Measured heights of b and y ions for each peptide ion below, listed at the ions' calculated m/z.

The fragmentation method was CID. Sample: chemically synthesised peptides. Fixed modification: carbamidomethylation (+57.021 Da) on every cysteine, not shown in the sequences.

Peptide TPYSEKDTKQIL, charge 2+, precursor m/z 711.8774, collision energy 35
199.108 0.001 [b2], 245.186 0.017 [y2], 359.211 0.002 [y6^2], 362.171 0.039 [b3], 373.245 0.018 [y3]
411.187 0.001 [b7^2], 423.258 0.001 [y7^2], 449.203 0.023 [b4], 487.779 0.003 [y8^2], 501.340 0.018 [y4]
525.759 0.050 [b9^2], 531.295 0.012 [y9^2], 578.246 0.048 [b5], 589.788 0.297 [b10^2], 602.387 0.098 [y5]
612.827 0.149 [y10^2], 646.330 1.000 [b11^2], 661.354 0.083 [y11^2], 706.341 0.001 [b6], 717.414 0.005 [y6]
821.368 0.094 [b7], 845.509 0.042 [y7], 922.415 0.039 [b8], 974.552 0.018 [y8], 1050.510 0.102 [b9]
1061.584 0.053 [y9], 1178.569 0.022 [b10], 1224.647 0.023 [y10], 1291.653 0.001 [b11], 1321.700 0.001 [y11]

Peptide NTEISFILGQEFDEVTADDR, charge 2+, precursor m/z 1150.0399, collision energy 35
345.140 0.011 [b3], 405.173 0.042 [y3], 458.225 0.020 [b4], 476.210 0.065 [y4], 545.257 0.019 [b5]
577.258 0.244 [y5], 598.757 0.004 [y10^2], 676.326 0.105 [y6], 691.297 0.046 [y12^2], 692.325 0.042 [b6]
804.381 0.041 [y14^2], 805.369 0.198 [y7], 805.409 0.198 [b7], 918.493 0.144 [b8], 920.396 0.194 [y8]
921.431 0.104 [y16^2], 975.515 0.067 [b9], 977.973 0.029 [y17^2], 1042.495 0.058 [y18^2], 1067.464 0.291 [y9]
1093.018 0.096 [y19^2], 1103.573 0.128 [b10], 1196.507 0.267 [y10], 1232.616 0.110 [b11], 1324.565 0.231 [y11]
1379.684 0.081 [b12], 1381.587 1.000 [y12], 1494.671 0.542 [y13], 1494.711 0.542 [b13], 1607.755 0.163 [y14]
1623.754 0.041 [b14], 1722.822 0.197 [b15], 1754.823 0.060 [y15], 1823.870 0.086 [b16], 1841.855 0.156 [y16]
1894.907 0.067 [b17], 1954.939 0.009 [y17]

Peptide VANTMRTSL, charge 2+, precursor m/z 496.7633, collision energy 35
171.113 0.270 [b2], 219.134 0.091 [y2], 285.156 0.125 [b3], 304.165 0.096 [y5^2], 320.182 0.073 [y3]
337.176 0.010 [b6^2], 354.689 0.007 [y6^2], 386.203 0.227 [b4], 387.700 0.015 [b7^2], 411.711 0.331 [y7^2]
431.216 0.397 [b8^2], 447.229 0.080 [y8^2], 476.283 0.390 [y4], 517.244 0.086 [b5], 607.323 0.604 [y5]
673.345 0.172 [b6], 708.371 0.444 [y6], 774.393 0.173 [b7], 822.414 1.000 [y7], 861.425 0.161 [b8]
893.451 0.138 [y8]

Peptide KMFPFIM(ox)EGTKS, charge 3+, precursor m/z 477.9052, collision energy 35
168.100 0.001 [y3^2], 204.109 0.003 [b3^2], 234.145 0.024 [y2], 252.636 0.015 [b4^2], 260.143 0.048 [b2]
261.132 0.035 [y5^2], 326.170 0.053 [b5^2], 334.650 0.129 [y6^2], 335.193 0.045 [y3], 382.712 0.066 [b6^2]
391.192 0.104 [y7^2], 392.214 0.214 [y4], 407.211 0.164 [b3], 456.230 0.290 [b7^2], 504.264 0.101 [b4]
513.252 0.292 [y9^2], 521.257 0.562 [y5], 549.262 0.038 [b9^2], 586.786 0.064 [y10^2], 599.785 0.102 [b10^2]
651.332 0.207 [b5], 652.307 0.172 [y11^2], 663.833 1.000 [b11^2], 668.292 0.183 [y6], 764.416 0.119 [b6]
781.376 0.070 [y7], 911.452 0.022 [b7], 928.444 0.002 [y8], 1025.497 0.002 [y9], 1040.494 0.002 [b8]
1097.516 0.002 [b9], 1198.563 0.017 [b10]

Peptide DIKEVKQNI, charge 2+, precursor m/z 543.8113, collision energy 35
229.118 0.055 [b2], 246.145 0.029 [y2], 293.166 0.003 [b5^2], 301.187 0.006 [y5^2], 357.213 0.058 [b3]
365.708 0.002 [y6^2], 374.203 0.021 [y3], 421.243 0.102 [b7^2], 429.756 0.566 [y7^2], 478.264 0.225 [b8^2]
486.256 1.000 [b4], 486.298 1.000 [y8^2], 502.298 0.180 [y4], 585.324 0.116 [b5], 601.367 0.120 [y5]
713.419 0.073 [b6], 730.409 0.228 [y6], 841.478 0.076 [b7], 858.504 0.098 [y7], 955.521 0.017 [b8]
971.588 0.003 [y8]

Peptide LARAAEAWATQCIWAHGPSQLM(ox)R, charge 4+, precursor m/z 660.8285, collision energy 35
218.123 0.002 [y3^2], 242.156 0.012 [b5^2], 282.152 0.008 [y4^2], 306.677 0.006 [b6^2], 322.154 0.011 [y2]
338.171 0.005 [y9^3], 341.230 0.028 [b3], 342.195 0.028 [b7^2], 374.195 0.034 [y6^2], 400.198 0.029 [y10^3]
402.705 0.045 [y7^2], 412.267 0.046 [b4], 435.235 0.311 [b8^2], 435.238 0.311 [y3], 437.892 0.004 [y11^3]
470.754 0.160 [b9^2], 471.235 0.289 [y8^2], 483.304 0.105 [b5], 491.236 0.040 [y12^3], 506.753 0.144 [y9^2]
521.277 0.160 [b10^2], 533.922 0.133 [y13^3], 563.297 0.051 [y4], 567.605 0.426 [y14^3], 585.307 0.763 [b11^2]
591.284 0.222 [y15^3], 599.793 0.392 [y10^2], 612.346 0.199 [b6], 650.329 0.025 [y5], 653.310 0.129 [y16^3]
656.335 0.001 [y11^2], 665.322 0.007 [b12^2], 676.989 0.038 [y17^3], 683.383 0.408 [b7], 693.339 0.018 [b19^3]
721.864 0.131 [b13^2], 736.025 0.018 [b20^3], 736.350 0.894 [y12^2], 747.382 0.105 [y6], 767.362 0.040 [y20^3]
773.720 0.042 [b21^3], 800.380 0.500 [y13^2], 804.403 0.209 [y7], 814.904 0.064 [b14^2], 819.395 0.052 [y21^3]
843.074 0.078 [y22^3], 850.903 1.000 [y14^2], 869.463 0.406 [b8], 886.422 0.474 [y15^2], 940.500 0.169 [b9]
941.462 0.107 [y8], 947.462 0.028 [b17^2], 979.462 0.051 [y16^2], 995.989 0.001 [b18^2], 1012.499 0.017 [y9]
1014.980 0.018 [y17^2], 1039.505 0.005 [b19^2], 1041.548 0.035 [b10], 1079.501 0.006 [y18^2], 1103.534 0.009 [b20^2]
1169.606 0.010 [b11], 1198.579 0.001 [y10], 1311.663 0.001 [y11], 1329.637 0.002 [b12]

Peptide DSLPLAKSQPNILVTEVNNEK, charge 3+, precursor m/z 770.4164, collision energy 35
276.155 0.037 [y2], 302.158 0.017 [y5^2], 316.150 0.054 [b3], 363.213 0.009 [b7^2], 390.198 0.067 [y3]
406.729 0.018 [b8^2], 413.203 0.024 [b4], 466.738 0.051 [y8^2], 504.241 0.253 [y4], 519.285 0.049 [b10^2]
523.280 0.076 [y9^2], 526.287 0.043 [b5], 576.306 0.100 [b11^2], 597.324 0.153 [b6], 603.310 0.425 [y5]
632.848 0.724 [b12^2], 636.843 0.047 [y11^2], 685.370 0.361 [y12^2], 689.390 0.611 [b13^2], 725.419 0.167 [b7]
732.352 0.593 [y6], 738.925 1.000 [b14^2], 749.399 0.296 [y13^2], 789.448 0.264 [b15^2], 833.400 0.914 [y7]
853.970 0.511 [b16^2], 892.481 0.142 [y16^2], 903.504 0.317 [b17^2], 932.468 0.528 [y8], 940.510 0.245 [b9]
949.023 0.078 [y17^2], 960.525 0.237 [b18^2], 997.549 0.923 [y18^2], 1017.547 0.139 [b19^2], 1037.563 0.062 [b10]
1045.552 0.256 [y9], 1054.092 0.107 [y19^2], 1082.068 0.176 [b20^2], 1151.605 0.030 [b11], 1158.636 0.028 [y10]
1264.690 0.085 [b12], 1272.679 0.006 [y11], 1369.732 0.007 [y12], 1377.774 0.011 [b13], 1476.842 0.022 [b14]
1577.890 0.002 [b15]

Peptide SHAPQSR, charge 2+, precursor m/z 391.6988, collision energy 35
175.119 0.037 [y1], 197.098 0.037 [b4^2], 225.098 0.710 [b2], 244.135 0.011 [y4^2], 261.127 0.027 [b5^2]
262.151 0.037 [y2], 296.135 0.522 [b3], 304.643 0.013 [b6^2], 348.183 0.132 [y6^2], 487.262 0.767 [y4]
521.247 0.025 [b5], 558.299 1.000 [y5], 608.279 0.009 [b6], 695.358 0.001 [y6]

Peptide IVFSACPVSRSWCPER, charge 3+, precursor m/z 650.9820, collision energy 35
201.111 0.005 [y3^2], 213.160 0.037 [b2], 281.126 0.006 [y4^2], 304.162 0.015 [y2], 360.228 0.018 [b3]
374.166 0.012 [y5^2], 401.214 0.010 [y3], 417.682 0.005 [y6^2], 447.260 0.019 [b4], 495.732 0.022 [y7^2]
518.297 0.026 [b5], 539.248 0.026 [y8^2], 559.295 0.039 [b10^2], 561.245 0.039 [y4], 588.783 0.030 [y9^2]
602.811 0.042 [b11^2], 637.309 0.148 [y10^2], 678.328 0.021 [b6], 717.324 0.123 [y11^2], 747.324 0.015 [y5]
752.843 0.066 [y12^2], 775.381 0.022 [b7], 775.866 0.027 [b13^2], 796.359 0.146 [y13^2], 824.392 0.026 [b14^2]
834.356 0.031 [y6], 869.893 1.000 [y14^2], 874.449 0.014 [b8], 888.913 0.016 [b15^2], 919.427 0.036 [y15^2]
961.481 0.009 [b9], 990.457 0.004 [y7], 1077.489 0.006 [y8], 1117.582 0.004 [b10], 1176.558 0.003 [y9]
1204.614 0.002 [b11], 1390.694 0.001 [b12], 1647.777 0.001 [b14]

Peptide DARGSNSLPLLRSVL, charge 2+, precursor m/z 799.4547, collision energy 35
231.170 0.001 [y2], 318.202 0.001 [y3], 343.172 0.010 [b3], 399.266 0.003 [y7^2], 400.194 0.002 [b4]
401.196 0.002 [b8^2], 449.723 0.005 [b9^2], 474.303 0.013 [y4], 487.226 0.004 [b5], 499.324 0.001 [y9^2]
506.265 0.005 [b10^2], 556.345 0.003 [y10^2], 587.388 0.012 [y5], 601.269 0.011 [b6], 628.372 0.004 [y12^2]
640.857 0.060 [b12^2], 684.373 0.046 [b13^2], 688.301 0.019 [b7], 700.472 0.007 [y6], 706.423 0.025 [y13^2]
733.907 0.040 [b14^2], 741.941 1.000 [y14^2], 801.385 0.009 [b8], 898.438 0.003 [b9], 910.608 0.022 [y8]
997.640 0.022 [y9], 1011.522 0.022 [b10], 1111.683 0.014 [y10], 1124.606 0.021 [b11], 1198.715 0.010 [y11]
1255.737 0.055 [y12], 1280.707 0.001 [b12], 1367.739 0.001 [b13], 1466.807 0.001 [b14], 1482.875 0.001 [y14]

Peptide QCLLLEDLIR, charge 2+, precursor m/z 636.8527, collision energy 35
288.203 0.018 [y2], 289.096 0.018 [b2], 323.182 0.001 [y5^2], 379.724 0.001 [y6^2], 401.287 0.030 [y3]
402.181 0.022 [b3], 436.266 0.002 [y7^2], 492.808 0.007 [y8^2], 515.265 0.013 [b4], 516.314 0.076 [y4]
572.823 0.004 [y9^2], 628.349 1.000 [b5], 645.357 0.168 [y5], 757.391 0.005 [b6], 758.441 0.211 [y6]
871.525 0.072 [y7], 872.418 0.034 [b7], 984.609 0.045 [y8], 985.502 0.024 [b8], 1098.586 0.005 [b9]
1144.639 0.002 [y9]

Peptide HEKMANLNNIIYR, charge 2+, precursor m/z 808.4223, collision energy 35
267.109 0.358 [b2], 338.182 0.172 [y2], 356.166 0.024 [b6^2], 395.204 0.132 [b3], 451.266 0.214 [y3]
453.264 0.031 [y7^2], 510.285 0.064 [y8^2], 526.244 0.083 [b4], 564.350 0.179 [y4], 583.293 0.160 [b10^2]
597.281 0.269 [b5], 611.324 0.035 [y10^2], 675.372 1.000 [y11^2], 678.393 0.206 [y5], 711.324 0.139 [b6]
721.366 0.185 [b12^2], 739.893 0.617 [y12^2], 792.436 0.667 [y6], 824.408 0.118 [b7], 905.520 0.282 [y7]
938.451 0.118 [b8], 1019.563 0.574 [y8], 1052.494 0.036 [b9], 1090.600 0.803 [y9], 1165.578 0.217 [b10]
1221.641 0.867 [y10], 1278.662 0.133 [b11], 1349.736 0.740 [y11], 1441.726 0.085 [b12], 1478.778 0.082 [y12]

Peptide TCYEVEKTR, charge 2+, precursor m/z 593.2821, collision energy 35
175.119 0.014 [y1], 262.086 0.224 [b2], 267.156 0.001 [y4^2], 276.167 0.074 [y2], 381.211 0.007 [y6^2]
404.262 0.227 [y3], 425.149 0.058 [b3], 462.743 0.186 [y7^2], 506.226 0.004 [b8^2], 533.304 0.293 [y4]
542.758 0.292 [y8^2], 554.192 0.141 [b4], 632.373 0.310 [y5], 653.260 0.043 [b5], 761.415 0.393 [y6]
782.303 0.062 [b6], 910.398 0.015 [b7], 924.479 1.000 [y7], 1011.445 0.040 [b8], 1084.509 0.014 [y8]